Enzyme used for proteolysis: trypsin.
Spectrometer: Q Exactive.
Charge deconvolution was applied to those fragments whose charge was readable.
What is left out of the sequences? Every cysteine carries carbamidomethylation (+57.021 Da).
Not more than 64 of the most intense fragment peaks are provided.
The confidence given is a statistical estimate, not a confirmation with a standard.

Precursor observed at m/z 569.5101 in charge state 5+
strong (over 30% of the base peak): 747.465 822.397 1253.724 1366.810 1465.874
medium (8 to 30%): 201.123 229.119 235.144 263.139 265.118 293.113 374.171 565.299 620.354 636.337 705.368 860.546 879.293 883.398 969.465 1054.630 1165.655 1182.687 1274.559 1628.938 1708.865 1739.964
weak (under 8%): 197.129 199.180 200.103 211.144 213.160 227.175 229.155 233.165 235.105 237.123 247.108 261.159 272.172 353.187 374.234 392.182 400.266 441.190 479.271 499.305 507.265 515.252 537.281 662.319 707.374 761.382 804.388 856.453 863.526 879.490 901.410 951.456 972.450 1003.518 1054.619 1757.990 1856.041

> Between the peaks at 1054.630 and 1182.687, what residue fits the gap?
Measured gap 128.057 versus residue mass 128.059: a match to glutamine (Q).

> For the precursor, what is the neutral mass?
Multiplying (m/z − 1.00728) by 5 gives a neutral mass of 2842.514 Da.

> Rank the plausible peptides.
EPVKEAADFVEYVLAQGHLPHLKPR - very high, 99%

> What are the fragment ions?
197.129 internal PV; 200.103 internal AQ; 201.123 internal VE-CO; 211.144 internal LP; 213.160 internal VL; 229.119 internal VE; 235.144 internal YV-CO; 263.139 internal YV; 265.118 internal EY-CO; 272.172 y(2)+; 293.113 internal EY; 374.171 internal VEY-H2O; 374.234 y(6)++; 392.182 internal VEY; 400.266 y(3)+; 499.305 y(8)++; 565.299 b(5)-H2O+; 636.337 b(6)-H2O+; 707.374 b(7)-H2O+; 747.465 y(6)+; 822.397 b(8)-H2O+; 860.546 y(7)+; 879.490 y(15)++; 969.465 b(9)-H2O+; 1054.630 y(9)+; 1165.655 y(10)-NH3+; 1182.687 y(10)+; 1253.724 y(11)+; 1366.810 y(12)+; 1465.874 y(13)+; 1628.938 y(14)+; 1739.964 y(15)-H2O+; 1757.990 y(15)+

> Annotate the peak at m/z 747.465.
The peak at m/z 747.465 is the ion y(6)+, which here means the last 6 residues (PHLKPR), charge 1+.

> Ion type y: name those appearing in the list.
y2, y3, y6, y7, y8, y9, y10, y11, y12, y13, y14 and y15.

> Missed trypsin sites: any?
Missed cleavage count: 1; located after K4.

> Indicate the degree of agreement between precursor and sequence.
Against the calculated m/z of 569.5099, the error is +0.4 ppm.